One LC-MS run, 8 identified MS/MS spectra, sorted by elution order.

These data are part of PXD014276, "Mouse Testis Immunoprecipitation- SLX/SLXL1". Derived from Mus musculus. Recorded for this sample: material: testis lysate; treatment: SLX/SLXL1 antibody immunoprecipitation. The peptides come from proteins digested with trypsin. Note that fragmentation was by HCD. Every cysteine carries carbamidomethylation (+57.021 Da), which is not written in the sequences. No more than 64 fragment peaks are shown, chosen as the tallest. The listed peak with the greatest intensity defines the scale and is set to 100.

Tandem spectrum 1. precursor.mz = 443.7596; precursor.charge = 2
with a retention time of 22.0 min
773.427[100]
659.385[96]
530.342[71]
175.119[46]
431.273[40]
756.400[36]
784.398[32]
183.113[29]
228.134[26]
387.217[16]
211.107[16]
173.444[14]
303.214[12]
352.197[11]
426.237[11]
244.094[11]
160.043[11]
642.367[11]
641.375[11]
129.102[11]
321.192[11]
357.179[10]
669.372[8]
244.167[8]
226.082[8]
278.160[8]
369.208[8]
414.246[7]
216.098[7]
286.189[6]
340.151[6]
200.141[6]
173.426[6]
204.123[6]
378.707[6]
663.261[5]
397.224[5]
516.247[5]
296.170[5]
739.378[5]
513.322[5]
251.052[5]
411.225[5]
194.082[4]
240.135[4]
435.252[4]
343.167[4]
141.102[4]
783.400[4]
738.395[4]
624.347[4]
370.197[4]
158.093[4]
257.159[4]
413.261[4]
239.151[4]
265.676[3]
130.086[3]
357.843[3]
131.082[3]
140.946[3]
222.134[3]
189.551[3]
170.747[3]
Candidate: LNEVQKR (near certain)
Assigned peaks:
m/z 175.12: y1+
m/z 303.21: y2+
m/z 431.27: y3+
m/z 530.34: y4+
m/z 265.68: y4++
m/z 659.39: y5+
m/z 773.43: y6+
m/z 387.22: y6++
m/z 228.13: b2+
m/z 357.18: b3+
m/z 158.09: y1-NH3+
m/z 286.19: y2-NH3+
m/z 413.26: y3-H2O+
m/z 414.25: y3-NH3+
m/z 257.16: y4-NH3++
m/z 641.38: y5-H2O+
m/z 321.19: y5-H2O++
m/z 756.40: y6-NH3+
m/z 378.71: y6-NH3++
m/z 211.11: b2-NH3+
m/z 340.15: b3-NH3+
m/z 200.14: a2+
m/z 216.10: internal NE-CO
m/z 226.08: internal NE-H2O
m/z 244.09: internal NE

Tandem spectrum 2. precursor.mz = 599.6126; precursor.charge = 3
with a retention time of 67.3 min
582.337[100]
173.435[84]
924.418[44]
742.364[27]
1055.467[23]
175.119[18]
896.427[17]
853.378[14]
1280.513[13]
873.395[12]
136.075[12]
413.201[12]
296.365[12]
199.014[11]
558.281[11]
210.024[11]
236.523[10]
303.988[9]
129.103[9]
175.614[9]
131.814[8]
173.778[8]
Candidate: SAYRDPYAMCPNPVR (very likely)
Assigned peaks:
m/z 175.12: y1+
m/z 582.34: y5+
m/z 742.36: y6+
m/z 873.40: y7+
m/z 853.38: b7+
m/z 924.42: b8+
m/z 1055.47: b9+
m/z 896.43: a8+
m/z 136.08: imm(Y)

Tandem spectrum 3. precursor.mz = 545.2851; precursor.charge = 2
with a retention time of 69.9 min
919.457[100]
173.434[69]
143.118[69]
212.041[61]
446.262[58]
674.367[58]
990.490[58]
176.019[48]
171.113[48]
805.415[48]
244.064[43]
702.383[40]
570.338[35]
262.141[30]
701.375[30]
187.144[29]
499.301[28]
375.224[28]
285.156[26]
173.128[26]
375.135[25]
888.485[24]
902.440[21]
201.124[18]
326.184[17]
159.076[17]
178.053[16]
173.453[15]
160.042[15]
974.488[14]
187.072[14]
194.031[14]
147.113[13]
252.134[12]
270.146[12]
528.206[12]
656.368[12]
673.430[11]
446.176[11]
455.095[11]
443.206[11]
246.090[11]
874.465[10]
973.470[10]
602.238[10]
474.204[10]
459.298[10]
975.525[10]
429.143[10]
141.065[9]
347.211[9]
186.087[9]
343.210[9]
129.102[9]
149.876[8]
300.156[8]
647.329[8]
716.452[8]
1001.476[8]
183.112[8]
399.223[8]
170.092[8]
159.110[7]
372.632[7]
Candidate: VANMEVALDK (near certain)
Assigned peaks:
m/z 147.11: y1+
m/z 262.14: y2+
m/z 375.22: y3+
m/z 446.26: y4+
m/z 674.37: y6+
m/z 805.42: y7+
m/z 919.46: y8+
m/z 990.49: y9+
m/z 171.11: b2+
m/z 285.16: b3+
m/z 129.10: y1-H2O+
m/z 656.37: y6-H2O+
m/z 902.44: y8-NH3+
m/z 973.47: y9-NH3+
m/z 528.21: b5-NH3+
m/z 143.12: a2+
m/z 186.09: internal AN
m/z 246.09: internal NM
m/z 300.16: internal EVA
m/z 375.14: internal NME
m/z 399.22: internal VALD
m/z 474.20: internal NMEV
Another precursor seems to contribute: LSSVMAGVPAR [z=2] - b2+ 201.12, y3+ 343.21, y5+ 499.30, y6+ 570.34, y7+ 701.38

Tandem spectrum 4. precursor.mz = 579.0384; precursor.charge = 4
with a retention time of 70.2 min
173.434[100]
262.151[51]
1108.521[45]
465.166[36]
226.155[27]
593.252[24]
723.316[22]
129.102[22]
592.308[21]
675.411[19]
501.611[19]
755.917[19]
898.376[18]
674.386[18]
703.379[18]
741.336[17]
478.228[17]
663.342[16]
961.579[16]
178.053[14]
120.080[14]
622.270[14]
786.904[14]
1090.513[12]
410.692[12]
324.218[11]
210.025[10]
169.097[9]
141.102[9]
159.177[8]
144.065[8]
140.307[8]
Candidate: AWHSGTTPAAPKPIFGTDTDSR (very likely)
Assigned peaks:
m/z 262.15: y2+
m/z 478.23: y4+
m/z 593.25: y5+
m/z 898.38: y8+
m/z 1108.52: y10+
m/z 786.90: y15++
m/z 592.31: y17+++
m/z 741.34: b7+
m/z 1090.51: y10-H2O+
m/z 622.27: b6-H2O+
m/z 723.32: b7-H2O+
m/z 410.69: b8-H2O++
m/z 141.10: internal PA-CO
m/z 169.10: internal PA
m/z 226.16: internal PK
m/z 120.08: imm(F)

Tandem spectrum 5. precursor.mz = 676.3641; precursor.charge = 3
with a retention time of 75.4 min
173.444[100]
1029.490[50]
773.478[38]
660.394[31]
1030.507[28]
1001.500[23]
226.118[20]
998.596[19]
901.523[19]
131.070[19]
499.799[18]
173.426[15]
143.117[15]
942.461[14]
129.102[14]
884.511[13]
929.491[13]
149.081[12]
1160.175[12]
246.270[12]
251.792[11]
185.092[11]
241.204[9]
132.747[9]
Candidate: GLQERPSSSSPQLTVDVVK (very likely)
Assigned peaks:
m/z 660.39: y6+
m/z 773.48: y7+
m/z 901.52: y8+
m/z 998.60: y9+
m/z 499.80: y9++
m/z 942.46: b9+
m/z 1029.49: b10+
m/z 129.10: y1-H2O+
m/z 884.51: y8-NH3+
m/z 143.12: a2+
m/z 1001.50: a10+
m/z 185.09: internal PS
m/z 226.12: internal PQ

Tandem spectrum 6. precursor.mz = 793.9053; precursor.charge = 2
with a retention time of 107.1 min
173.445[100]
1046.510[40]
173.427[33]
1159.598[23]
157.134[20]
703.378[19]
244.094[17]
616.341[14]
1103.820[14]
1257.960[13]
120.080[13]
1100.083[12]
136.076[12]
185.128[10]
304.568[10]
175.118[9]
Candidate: AIDQLDDLSLQEAR (very likely)
Assigned peaks:
m/z 175.12: y1+
m/z 616.34: y5+
m/z 703.38: y6+
m/z 1046.51: y9+
m/z 1159.60: y10+
m/z 185.13: b2+
m/z 157.13: a2+

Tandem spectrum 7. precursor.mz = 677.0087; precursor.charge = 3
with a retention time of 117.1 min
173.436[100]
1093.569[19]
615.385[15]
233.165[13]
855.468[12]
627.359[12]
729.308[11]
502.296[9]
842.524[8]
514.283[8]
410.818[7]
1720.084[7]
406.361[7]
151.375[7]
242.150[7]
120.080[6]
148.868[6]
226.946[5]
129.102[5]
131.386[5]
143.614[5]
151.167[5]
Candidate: LQDQEDEISENLLNIQK (very likely)
Assigned peaks:
m/z 502.30: y4+
m/z 615.39: y5+
m/z 842.52: y7+
m/z 242.15: b2+
m/z 729.31: b6+
m/z 129.10: y1-H2O+

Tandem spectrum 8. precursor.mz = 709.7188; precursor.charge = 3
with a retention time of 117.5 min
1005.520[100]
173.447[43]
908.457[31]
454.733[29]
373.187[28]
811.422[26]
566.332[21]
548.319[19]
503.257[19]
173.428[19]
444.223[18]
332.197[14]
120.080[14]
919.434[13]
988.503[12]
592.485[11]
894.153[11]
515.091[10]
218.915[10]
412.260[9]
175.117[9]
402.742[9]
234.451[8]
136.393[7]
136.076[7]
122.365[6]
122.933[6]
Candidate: QQVPIPFQALPPPLSSHDR (very likely)
Assigned peaks:
m/z 175.12: y1+
m/z 811.42: y7+
m/z 908.46: y8+
m/z 454.73: y8++
m/z 1005.52: y9+
m/z 503.26: y9++
m/z 566.33: b5+
m/z 988.50: y9-NH3+
m/z 548.32: b5-H2O+
m/z 373.19: internal PFQ
m/z 444.22: internal PFQA
m/z 120.08: imm(F)